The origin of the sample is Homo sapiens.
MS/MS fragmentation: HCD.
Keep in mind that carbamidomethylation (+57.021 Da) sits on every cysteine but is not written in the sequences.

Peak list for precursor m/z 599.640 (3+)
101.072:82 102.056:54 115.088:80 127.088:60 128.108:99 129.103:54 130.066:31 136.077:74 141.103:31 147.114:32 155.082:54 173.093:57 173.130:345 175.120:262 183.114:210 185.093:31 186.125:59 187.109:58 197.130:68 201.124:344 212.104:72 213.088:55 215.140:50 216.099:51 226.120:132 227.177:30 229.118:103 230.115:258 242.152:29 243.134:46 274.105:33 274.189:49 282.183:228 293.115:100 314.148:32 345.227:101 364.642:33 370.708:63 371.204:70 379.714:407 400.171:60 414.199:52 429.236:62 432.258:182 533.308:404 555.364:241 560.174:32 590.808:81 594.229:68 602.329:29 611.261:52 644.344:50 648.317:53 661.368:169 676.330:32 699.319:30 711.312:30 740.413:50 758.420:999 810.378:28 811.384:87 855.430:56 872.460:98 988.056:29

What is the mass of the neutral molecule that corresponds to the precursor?
By the relation M = (m/z − 1.00728) × 3, M is 1795.898 Da.

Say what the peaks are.
* 175.120 = y1
* 274.189 = y2
* 345.227 = y3
* 432.258 = y4
* 533.308 = y5
* 661.368 = y6
* 758.420 = y7
* 379.714 = y7 2+
* 872.460 = y8
* 201.124 = b2
* 429.236 = b4
* 644.344 = y6-NH3
* 740.413 = y7-H2O
* 370.708 = y7-H2O 2+
* 371.204 = y7-NH3 2+
* 855.430 = y8-NH3
* 676.330 = y13-NH3 2+
* 183.114 = b2-H2O
* 282.183 = b3-H2O
* 173.130 = a2
* 127.088 = int(GP-CO)
* 155.082 = int(GP)
* 212.104 = int(PN)
* 226.120 = int(PQ)
* 229.118 = int(VE)
* 230.115 = int(QT)
* 414.199 = int(PQTS)
* 101.072 = Imm-Q
* 102.056 = Imm-E

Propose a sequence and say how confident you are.
1) VTVEGPNNNNPQTSAVR (99%)

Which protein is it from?
General transcription factor II-I (GTF2I, P78347), residues 686 to 702.

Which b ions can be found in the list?
b2 and b4.

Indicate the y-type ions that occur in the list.
y1, y2, y3, y4, y5, y6, y7 and y8.

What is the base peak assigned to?
For m/z 758.420, the assignment is y7: the last 7 residues (PQTSAVR), charge 1+.